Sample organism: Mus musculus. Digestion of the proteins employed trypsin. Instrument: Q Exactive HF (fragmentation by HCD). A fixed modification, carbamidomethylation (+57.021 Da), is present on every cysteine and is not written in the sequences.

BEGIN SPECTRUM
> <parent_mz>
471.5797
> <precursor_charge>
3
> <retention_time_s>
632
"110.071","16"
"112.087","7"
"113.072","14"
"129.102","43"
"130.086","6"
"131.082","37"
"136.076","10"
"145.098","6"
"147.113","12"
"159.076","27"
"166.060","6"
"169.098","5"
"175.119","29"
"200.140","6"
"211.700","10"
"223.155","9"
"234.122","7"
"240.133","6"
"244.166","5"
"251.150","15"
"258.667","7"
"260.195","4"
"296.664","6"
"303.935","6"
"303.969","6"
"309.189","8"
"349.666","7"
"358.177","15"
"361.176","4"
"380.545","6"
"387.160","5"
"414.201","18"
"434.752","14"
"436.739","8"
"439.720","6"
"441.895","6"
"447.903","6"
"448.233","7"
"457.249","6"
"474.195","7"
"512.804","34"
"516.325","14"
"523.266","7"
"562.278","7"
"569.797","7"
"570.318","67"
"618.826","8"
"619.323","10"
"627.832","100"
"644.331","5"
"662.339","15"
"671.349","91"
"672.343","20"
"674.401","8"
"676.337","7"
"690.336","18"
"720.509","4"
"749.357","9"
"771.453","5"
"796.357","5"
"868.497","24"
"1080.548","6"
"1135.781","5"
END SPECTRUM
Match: ASN(+0.98)DRPPGTGGVKR
Confidence: 99%
Other possibilities: none found
PTMs: deamidation on N3
Elemental formula: C57H97N21O21
Calculated mass: 1411.7168 Da
Precursor error: +0.3 ppm
Cleavages seen: 10 of 13
From protein: Adenylosuccinate synthetase isozyme 1 (Adss1, P28650)
Neutral mass: 1411.717 Da
Residues whose order the peaks leave open: G10-K13
What each peak is:
m/z 175.119: y1
m/z 516.325: y5
m/z 258.667: y5²⁺
m/z 309.189: y6²⁺
m/z 674.401: y7
m/z 771.453: y8
m/z 868.497: y9
m/z 434.752: y9²⁺
m/z 512.804: y10²⁺
m/z 570.318: y11²⁺
m/z 380.545: y11³⁺
m/z 627.832: y12²⁺
m/z 671.349: y13²⁺
m/z 447.903: y13³⁺
m/z 159.076: b2
m/z 796.357: b8
m/z 618.826: y12-H2O²⁺
m/z 619.323: y12-NH3²⁺
m/z 662.339: y13-H2O²⁺
m/z 131.082: a2
m/z 387.160: int N(+0.98)DR
m/z 474.195: int SN(+0.98)DR
m/z 112.087: Imm-R-NH3